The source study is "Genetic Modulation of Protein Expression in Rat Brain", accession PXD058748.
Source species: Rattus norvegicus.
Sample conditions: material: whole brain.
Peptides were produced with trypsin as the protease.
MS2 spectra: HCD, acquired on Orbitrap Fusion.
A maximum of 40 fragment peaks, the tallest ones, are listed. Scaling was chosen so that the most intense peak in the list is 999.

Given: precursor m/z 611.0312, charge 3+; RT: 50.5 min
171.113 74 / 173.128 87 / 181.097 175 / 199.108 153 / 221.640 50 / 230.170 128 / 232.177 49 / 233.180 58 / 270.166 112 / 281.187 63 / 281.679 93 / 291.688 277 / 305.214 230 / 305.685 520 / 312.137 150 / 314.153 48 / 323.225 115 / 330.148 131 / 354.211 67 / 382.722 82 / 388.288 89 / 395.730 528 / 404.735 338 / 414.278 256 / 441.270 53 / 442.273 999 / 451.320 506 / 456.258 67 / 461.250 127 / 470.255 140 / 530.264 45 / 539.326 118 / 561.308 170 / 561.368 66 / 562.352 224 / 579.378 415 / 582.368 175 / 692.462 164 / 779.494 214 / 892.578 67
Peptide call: [TMTpro]-HPAPTMLSIQK[TMTpro]
Confidence in the match: very high
PTMs: a TMTpro tag on the N-terminus and a TMTpro tag on K11
Chemical formula: C70[13C]14H141N17[15N]4O21S
Precursor mass error: +1.9 ppm
Intensity explained: 85%
Bond coverage: 10 of 10
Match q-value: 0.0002
Order not shown by the fragments: none
Fragment annotation: 171.113 -> internal PT-28, 181.097 -> internal PT-18, 199.108 -> internal PT, 221.640 -> b1^2+, 270.166 -> b2^2+, 281.679 -> y2-17^2+, 305.214 -> cleaved tag, 305.685 -> b3^2+, 312.137 -> internal PTM-18, 330.148 -> internal PTM, 354.211 -> b4^2+, 395.730 -> b5-18^2+, 404.735 -> b5^2+, 414.278 -> a1, 442.273 -> b1, 451.320 -> y1, 461.250 -> b6-18^2+, 470.255 -> b6^2+, 530.264 -> internal PTMLS, 539.326 -> b2, 561.308 -> b8-18^2+, 561.368 -> y2-18, 562.352 -> y2-17, 579.378 -> y2, 582.368 -> a3, 692.462 -> y3, 779.494 -> y4, 892.578 -> y5